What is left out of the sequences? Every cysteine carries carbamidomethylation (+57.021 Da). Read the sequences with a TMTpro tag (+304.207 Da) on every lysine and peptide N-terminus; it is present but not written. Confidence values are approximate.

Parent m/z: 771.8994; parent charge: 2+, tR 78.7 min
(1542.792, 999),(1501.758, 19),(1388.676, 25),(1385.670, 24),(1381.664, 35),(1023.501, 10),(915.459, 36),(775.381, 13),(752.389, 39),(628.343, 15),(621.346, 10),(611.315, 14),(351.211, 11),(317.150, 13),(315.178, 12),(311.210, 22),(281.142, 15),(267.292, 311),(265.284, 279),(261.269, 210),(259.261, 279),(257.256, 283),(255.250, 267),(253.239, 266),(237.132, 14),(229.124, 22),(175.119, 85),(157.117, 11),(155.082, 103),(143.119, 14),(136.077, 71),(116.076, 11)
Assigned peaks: {"136.077": "imm Y", "175.119": "y1", "611.315": "y6-NH3", "621.346": "b4", "628.343": "y6", "752.389": "b5", "915.459": "b6", "1023.501": "y9", "1542.792": "p"}
Top candidate: GGTTMYPGIADR
Chance of being right: 90%
Not ruled out: n/a
Modifications: only the fixed ones | Molecular formula: C60[13C]7H108N16[15N]2O21S | Calculated mass: 1541.7833 Da | Precursor neutral mass: 1541.784 Da | Peptide ends: one end was not made by the enzyme

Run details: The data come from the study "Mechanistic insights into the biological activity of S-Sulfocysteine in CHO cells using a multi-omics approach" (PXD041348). The sample was taken from Cricetulus griseus. Recorded for this sample: run type: fraction series; strain: CHO-K1 GS; material: cells; extract: tryptic peptides, high pH reversed-phase fraction; fraction: fraction 2. Cleaved with trypsin. Acquired on timsTOF Pro.